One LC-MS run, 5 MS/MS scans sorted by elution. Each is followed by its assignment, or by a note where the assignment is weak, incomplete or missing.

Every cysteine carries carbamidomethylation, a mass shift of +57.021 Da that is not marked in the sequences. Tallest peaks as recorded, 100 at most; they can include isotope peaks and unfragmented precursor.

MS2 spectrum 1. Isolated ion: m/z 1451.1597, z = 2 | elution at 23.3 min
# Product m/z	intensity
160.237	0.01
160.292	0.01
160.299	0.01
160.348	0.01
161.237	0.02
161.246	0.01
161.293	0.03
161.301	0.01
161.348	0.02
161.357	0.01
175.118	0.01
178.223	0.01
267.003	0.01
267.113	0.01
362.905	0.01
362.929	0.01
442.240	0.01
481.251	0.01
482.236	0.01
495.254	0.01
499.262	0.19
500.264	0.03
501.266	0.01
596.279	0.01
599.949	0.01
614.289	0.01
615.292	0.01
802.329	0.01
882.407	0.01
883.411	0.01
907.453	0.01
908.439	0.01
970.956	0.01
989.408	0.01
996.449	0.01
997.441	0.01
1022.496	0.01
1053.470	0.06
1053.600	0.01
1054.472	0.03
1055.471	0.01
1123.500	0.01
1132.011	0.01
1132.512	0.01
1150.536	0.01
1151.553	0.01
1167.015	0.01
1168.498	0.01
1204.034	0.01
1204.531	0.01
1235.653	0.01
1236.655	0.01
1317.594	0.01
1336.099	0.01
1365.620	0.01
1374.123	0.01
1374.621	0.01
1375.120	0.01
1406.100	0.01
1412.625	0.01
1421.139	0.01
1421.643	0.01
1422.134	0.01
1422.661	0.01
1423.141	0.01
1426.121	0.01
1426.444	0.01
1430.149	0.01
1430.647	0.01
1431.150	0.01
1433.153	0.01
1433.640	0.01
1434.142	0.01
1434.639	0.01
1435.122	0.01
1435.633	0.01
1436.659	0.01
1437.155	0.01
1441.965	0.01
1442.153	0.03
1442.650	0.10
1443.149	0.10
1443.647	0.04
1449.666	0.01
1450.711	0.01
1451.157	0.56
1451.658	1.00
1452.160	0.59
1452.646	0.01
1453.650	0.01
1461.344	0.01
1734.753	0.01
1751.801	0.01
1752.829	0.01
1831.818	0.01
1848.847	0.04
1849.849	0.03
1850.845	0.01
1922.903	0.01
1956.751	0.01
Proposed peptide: GPP[Oxidation]GAVGSP[Oxidation]GVNGAP[Oxidation]GEAGRDGNPGNDGPP[Oxidation]GR 35%
Measured neutral mass: 2900.305 Da
Interpreted peaks: y1 = 175.118, y4 = 442.240, y5-NH3 = 482.236, b6 = 495.254, y5 = 499.262, y5 iso1 = 500.264, y5 iso2 = 501.266, y6-H2O = 596.279, y6 = 614.289, y9 = 882.407, y9 iso1 = 883.411, b11 = 908.439, y10 = 996.449, b12 = 1022.496, y11 = 1053.470, y11 iso1 = 1054.472, y11 iso2 = 1055.471, y24-NH3++ = 1123.500, y24++ = 1132.011, y24++ iso1 = 1132.512, y25-NH3++ = 1167.015, y12 = 1168.498, y26++ = 1204.034, y26++ iso1 = 1204.531, y29++ = 1317.594, y30-NH3++ = 1365.620, y30++ = 1374.123, y30++ iso1 = 1374.621, y30++ iso2 = 1375.120, y31++ = 1422.661, precursor-H2O++ = 1442.153, precursor-NH3++ = 1442.650, precursor-NH3++ iso1 = 1443.149, precursor-NH3++ iso2 = 1443.647, precursor++ = 1451.157, precursor++ iso1 = 1451.658, precursor++ iso2 = 1452.160, y18-NH3 = 1734.753, b21-NH3 = 1831.818, b21 = 1848.847, b21 iso1 = 1849.849, b21 iso2 = 1850.845

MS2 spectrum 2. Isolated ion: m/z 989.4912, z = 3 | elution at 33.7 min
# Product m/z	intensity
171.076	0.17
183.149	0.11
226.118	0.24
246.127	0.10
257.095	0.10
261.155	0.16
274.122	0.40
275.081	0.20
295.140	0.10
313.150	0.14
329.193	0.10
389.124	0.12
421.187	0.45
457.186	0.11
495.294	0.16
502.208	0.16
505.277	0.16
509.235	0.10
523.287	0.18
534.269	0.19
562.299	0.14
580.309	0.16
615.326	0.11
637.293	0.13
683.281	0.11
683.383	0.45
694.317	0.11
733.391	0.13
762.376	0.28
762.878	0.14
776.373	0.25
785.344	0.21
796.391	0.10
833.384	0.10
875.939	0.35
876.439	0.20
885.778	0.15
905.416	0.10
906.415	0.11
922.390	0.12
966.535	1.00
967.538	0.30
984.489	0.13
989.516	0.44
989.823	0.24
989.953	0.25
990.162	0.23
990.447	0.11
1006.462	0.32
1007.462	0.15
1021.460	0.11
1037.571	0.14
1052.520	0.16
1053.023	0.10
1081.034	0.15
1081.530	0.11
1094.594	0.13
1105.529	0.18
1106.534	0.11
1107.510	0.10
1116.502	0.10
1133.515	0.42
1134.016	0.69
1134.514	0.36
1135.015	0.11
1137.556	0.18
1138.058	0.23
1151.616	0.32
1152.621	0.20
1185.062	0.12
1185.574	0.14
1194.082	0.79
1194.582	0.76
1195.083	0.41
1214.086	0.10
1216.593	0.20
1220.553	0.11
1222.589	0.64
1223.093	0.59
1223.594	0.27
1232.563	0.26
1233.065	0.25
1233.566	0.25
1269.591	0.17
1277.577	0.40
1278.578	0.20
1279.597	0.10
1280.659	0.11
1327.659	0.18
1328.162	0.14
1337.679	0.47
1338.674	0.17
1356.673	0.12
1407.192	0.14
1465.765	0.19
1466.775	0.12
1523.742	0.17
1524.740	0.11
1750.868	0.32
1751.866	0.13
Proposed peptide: GPTGPIGP[Oxidation]P[Oxidation]GPAGQP[Oxidation]GDKGEGGAP[Oxidation]GLP[Oxidation]GIAGPR 75%
Measured neutral mass: 2965.452 Da
Interpreted peaks: internal GP[Oxidation] = 171.076, internal GPA = 226.118, b4-H2O = 295.140, b4 = 313.150, y3 = 329.193, a6 = 495.294, b6-H2O = 505.277, internal P[Oxidation]P[Oxidation]GPAG = 509.235, b6 = 523.287, b7-H2O = 562.299, b7 = 580.309, y7 = 683.383, y16++ = 733.391, y19++ = 875.939, y19++ iso1 = 876.439, y10 = 966.535, y10 iso1 = 967.538, y11 = 1037.571, y23++ = 1052.520, y23++ iso1 = 1053.023, y24++ = 1081.034, y24++ iso1 = 1081.530, y12 = 1094.594, y25++ = 1137.556, y25++ iso1 = 1138.058, y13 = 1151.616, y13 iso1 = 1152.621, y26++ = 1194.082, y26++ iso1 = 1194.582, y26++ iso2 = 1195.083, b14 = 1216.593, y27++ = 1222.589, y27++ iso1 = 1223.093, y27++ iso2 = 1223.594, y14 = 1280.659, y29++ = 1327.659, y29++ iso1 = 1328.162, y15 = 1337.679, y15 iso1 = 1338.674, y16 = 1465.765, y16 iso1 = 1466.775, y19 = 1750.868, y19 iso1 = 1751.866

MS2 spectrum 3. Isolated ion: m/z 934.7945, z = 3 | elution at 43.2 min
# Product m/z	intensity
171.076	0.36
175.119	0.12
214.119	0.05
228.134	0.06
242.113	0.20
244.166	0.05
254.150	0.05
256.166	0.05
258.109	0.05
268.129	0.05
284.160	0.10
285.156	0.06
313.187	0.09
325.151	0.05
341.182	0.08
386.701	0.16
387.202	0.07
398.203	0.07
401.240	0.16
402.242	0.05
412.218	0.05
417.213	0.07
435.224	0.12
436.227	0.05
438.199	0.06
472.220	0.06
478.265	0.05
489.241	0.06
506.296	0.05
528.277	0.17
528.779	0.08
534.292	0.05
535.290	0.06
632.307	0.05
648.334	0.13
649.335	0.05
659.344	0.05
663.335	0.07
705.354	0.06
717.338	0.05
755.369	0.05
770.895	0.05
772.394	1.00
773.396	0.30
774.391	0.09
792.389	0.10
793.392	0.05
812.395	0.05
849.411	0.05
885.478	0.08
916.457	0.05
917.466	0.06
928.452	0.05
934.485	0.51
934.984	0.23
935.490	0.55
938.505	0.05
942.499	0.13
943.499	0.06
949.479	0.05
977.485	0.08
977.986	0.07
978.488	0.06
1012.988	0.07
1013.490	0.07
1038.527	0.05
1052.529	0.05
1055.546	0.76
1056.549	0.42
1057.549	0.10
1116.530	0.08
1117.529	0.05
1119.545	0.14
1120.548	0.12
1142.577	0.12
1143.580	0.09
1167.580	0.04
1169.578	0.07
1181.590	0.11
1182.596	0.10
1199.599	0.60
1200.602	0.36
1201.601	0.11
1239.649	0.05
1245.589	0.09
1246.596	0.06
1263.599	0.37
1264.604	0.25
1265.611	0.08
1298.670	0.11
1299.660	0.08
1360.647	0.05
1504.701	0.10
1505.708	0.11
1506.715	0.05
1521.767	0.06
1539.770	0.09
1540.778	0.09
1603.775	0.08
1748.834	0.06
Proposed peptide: GSP[Oxidation]GPP[Oxidation]GPIGPP[Oxidation]GFP[Oxidation]GAVGSP[Oxidation]GLP[Oxidation]GLQGER 60% / GSPGP[Oxidation]P[Oxidation]GPIGPP[Oxidation]GFP[Oxidation]GAVGSP[Oxidation]GLP[Oxidation]GLQGER 5%
The peaks do not settle the modification site.
Measured neutral mass: 2801.362 Da
Interpreted peaks (first sequence): internal P[Oxidation]G = 171.076, y1 = 175.119, internal GAV = 228.134, internal P[Oxidation]GA = 242.113, b3 = 258.109, internal P[Oxidation]GP = 268.129, internal P[Oxidation]GL = 284.160, internal GAVG = 285.156, internal GPP[Oxidation]G = 325.151, internal P[Oxidation]GAV = 341.182, y7++ = 386.701, y7++ iso1 = 387.202, internal P[Oxidation]GAVG = 398.203, internal P[Oxidation]GLQ = 412.218, internal P[Oxidation]GPP[Oxidation]G = 438.199, y4-NH3 = 472.220, internal PP[Oxidation]GPI = 478.265, y4 = 489.241, y10++ = 528.277, y10++ iso1 = 528.779, internal PP[Oxidation]GPIG = 535.290, y6 = 659.344, y15-NH3++ = 705.354, y7-NH3 = 755.369, y7 = 772.394, y7 iso1 = 773.396, b9 = 792.389, b9 iso1 = 793.392, b10 = 849.411, y8 = 885.478, b11-H2O = 928.452, y9 = 942.499, y9 iso1 = 943.499, y20++ = 977.485, y20++ iso1 = 977.986, y20++ iso2 = 978.488, y10-NH3 = 1038.527, y10 = 1055.546, y10 iso1 = 1056.549, y10 iso2 = 1057.549, b13 = 1116.530, b13 iso1 = 1117.529, y11 = 1142.577, y11 iso1 = 1143.580, y12-H2O = 1181.590, y12-H2O iso1 = 1182.596, y12 = 1199.599, y12 iso1 = 1200.602, y12 iso2 = 1201.601, b14-H2O = 1245.589, b14-H2O iso1 = 1246.596, b14 = 1263.599, b14 iso1 = 1264.604, b14 iso2 = 1265.611, y13 = 1298.670, b17 = 1504.701, b17 iso1 = 1505.708, b17 iso2 = 1506.715, y16-H2O = 1521.767, y16 = 1539.770, y16 iso1 = 1540.778, b18 = 1603.775

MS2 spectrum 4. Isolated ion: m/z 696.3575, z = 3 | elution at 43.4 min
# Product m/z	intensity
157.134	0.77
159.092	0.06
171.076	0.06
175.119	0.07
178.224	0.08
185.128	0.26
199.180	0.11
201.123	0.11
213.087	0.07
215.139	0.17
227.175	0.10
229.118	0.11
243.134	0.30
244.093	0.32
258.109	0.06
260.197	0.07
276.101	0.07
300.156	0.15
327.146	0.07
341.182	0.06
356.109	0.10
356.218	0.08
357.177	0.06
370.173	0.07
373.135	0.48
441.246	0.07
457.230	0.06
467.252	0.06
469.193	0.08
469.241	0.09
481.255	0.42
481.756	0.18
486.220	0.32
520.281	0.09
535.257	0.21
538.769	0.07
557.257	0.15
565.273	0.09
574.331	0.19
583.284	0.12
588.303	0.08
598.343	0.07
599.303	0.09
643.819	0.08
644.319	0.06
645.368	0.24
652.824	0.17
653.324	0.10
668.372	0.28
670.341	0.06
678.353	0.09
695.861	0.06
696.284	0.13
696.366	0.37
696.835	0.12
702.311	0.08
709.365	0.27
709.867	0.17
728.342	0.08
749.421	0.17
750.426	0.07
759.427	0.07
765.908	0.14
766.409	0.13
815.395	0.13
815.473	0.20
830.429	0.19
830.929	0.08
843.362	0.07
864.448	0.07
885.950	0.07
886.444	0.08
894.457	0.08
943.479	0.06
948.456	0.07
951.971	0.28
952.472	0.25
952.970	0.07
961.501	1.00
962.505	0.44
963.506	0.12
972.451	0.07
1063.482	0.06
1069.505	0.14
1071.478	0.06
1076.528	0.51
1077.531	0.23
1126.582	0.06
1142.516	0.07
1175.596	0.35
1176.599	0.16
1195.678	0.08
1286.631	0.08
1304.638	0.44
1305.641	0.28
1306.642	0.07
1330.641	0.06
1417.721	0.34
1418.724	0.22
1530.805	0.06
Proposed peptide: ALDQEIIEVDPDTKEMLK 99%
Formula: C90H151N21O33S
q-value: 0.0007
Organism: Homo sapiens
Measured neutral mass: 2086.051 Da
Order taken from the database: A1-L2, T13-K14, E15-M16, L17-K18
Interpreted peaks: a2 = 157.134, b2 = 185.128, internal II-CO = 199.180, internal LD-CO = 201.123, internal DP = 213.087, internal EI-CO = 215.139, internal II = 227.175, internal LD = 229.118, internal EI = 243.134, internal DQ = 244.093, internal QE = 258.109, y2 = 260.197, b3 = 300.156, internal EII = 356.218, internal LDQ = 357.177, internal DQE = 373.135, internal IEVD = 457.230, y8++ = 481.255, y8++ iso1 = 481.756, internal LDQE = 486.220, y4 = 520.281, y9++ = 538.769, b5 = 557.257, y10++ = 588.303, y11-H2O++ = 643.819, y11-H2O++ iso1 = 644.319, y11++ = 652.824, y11++ iso1 = 653.324, b6 = 670.341, internal PDTKEM = 702.311, y12++ = 709.365, y12++ iso1 = 709.867, y6 = 749.421, y6 iso1 = 750.426, y13++ = 765.908, y13++ iso1 = 766.409, y14++ = 830.429, y14++ iso1 = 830.929, y7 = 864.448, y15-NH3++ = 885.950, y15-NH3++ iso1 = 886.444, y15++ = 894.457, y16++ = 951.971, y16++ iso1 = 952.472, y16++ iso2 = 952.970, y8 = 961.501, y8 iso1 = 962.505, y8 iso2 = 963.506, y9 = 1076.528, y9 iso1 = 1077.531, y10 = 1175.596, y10 iso1 = 1176.599, y11-H2O = 1286.631, y11 = 1304.638, y11 iso1 = 1305.641, y11 iso2 = 1306.642, y12 = 1417.721, y12 iso1 = 1418.724, y13 = 1530.805

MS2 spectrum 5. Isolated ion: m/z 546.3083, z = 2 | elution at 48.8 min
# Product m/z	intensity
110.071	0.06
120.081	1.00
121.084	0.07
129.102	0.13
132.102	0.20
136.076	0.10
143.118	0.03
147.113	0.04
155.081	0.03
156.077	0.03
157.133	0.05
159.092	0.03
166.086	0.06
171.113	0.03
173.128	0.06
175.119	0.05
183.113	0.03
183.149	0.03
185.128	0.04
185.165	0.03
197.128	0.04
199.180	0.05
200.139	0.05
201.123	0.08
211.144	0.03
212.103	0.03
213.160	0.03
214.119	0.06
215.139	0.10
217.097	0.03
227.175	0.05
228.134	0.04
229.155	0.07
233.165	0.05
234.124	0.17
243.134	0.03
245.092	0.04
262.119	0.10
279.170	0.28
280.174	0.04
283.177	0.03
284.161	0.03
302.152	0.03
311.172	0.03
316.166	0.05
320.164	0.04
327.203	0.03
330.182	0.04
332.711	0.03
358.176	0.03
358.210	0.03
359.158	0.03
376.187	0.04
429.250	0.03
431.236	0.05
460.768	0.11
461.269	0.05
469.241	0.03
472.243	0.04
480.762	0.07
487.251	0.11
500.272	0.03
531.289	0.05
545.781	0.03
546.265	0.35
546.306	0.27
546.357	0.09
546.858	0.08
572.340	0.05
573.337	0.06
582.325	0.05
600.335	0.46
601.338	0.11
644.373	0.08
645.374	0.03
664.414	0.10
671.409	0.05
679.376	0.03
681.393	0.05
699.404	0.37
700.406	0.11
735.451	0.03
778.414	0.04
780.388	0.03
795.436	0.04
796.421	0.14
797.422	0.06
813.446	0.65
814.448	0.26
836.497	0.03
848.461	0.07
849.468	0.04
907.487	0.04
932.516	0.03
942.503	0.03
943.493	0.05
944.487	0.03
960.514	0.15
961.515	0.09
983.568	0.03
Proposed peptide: KAGTELVNFL 99%
Formula: C50H82N12O15
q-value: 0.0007
Organism: Homo sapiens
Measured neutral mass: 1090.602 Da
Order taken from the database: K1-A2, G3-T4
Interpreted peaks: Imm-F = 120.081, Imm-F iso1 = 121.084, y1 = 132.102, b2-NH3 = 183.113, internal LV-CO = 185.165, b2 = 200.139, internal LV = 213.160, internal VN = 214.119, internal EL-CO = 215.139, internal NF-CO = 234.124, internal EL = 243.134, internal NF = 262.119, y2 = 279.170, y2 iso1 = 280.174, internal LVN = 327.203, b4 = 358.210, internal AGTE = 359.158, y3-NH3 = 376.187, b5-H2O = 469.241, b9-NH3++ = 472.243, b9++ = 480.762, b5 = 487.251, precursor++ = 546.306, a6 = 572.340, b6-H2O = 582.325, b6 = 600.335, b6 iso1 = 601.338, a7 = 671.409, b7-H2O = 681.393, b7 = 699.404, b7 iso1 = 700.406, b8-H2O = 795.436, b8-NH3 = 796.421, b8-NH3 iso1 = 797.422, b8 = 813.446, b8 iso1 = 814.448, a9 = 932.516, b9-H2O = 942.503, b9-NH3 = 943.493, b9 = 960.514, b9 iso1 = 961.515

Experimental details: The sample derives from Homo sapiens. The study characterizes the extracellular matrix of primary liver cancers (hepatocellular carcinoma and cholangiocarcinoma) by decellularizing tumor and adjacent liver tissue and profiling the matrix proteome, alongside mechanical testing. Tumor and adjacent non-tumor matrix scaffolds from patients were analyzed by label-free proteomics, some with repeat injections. Protease: trypsin. The mass spectrometer used was Orbitrap Fusion Lumos, with HCD as the fragmentation method.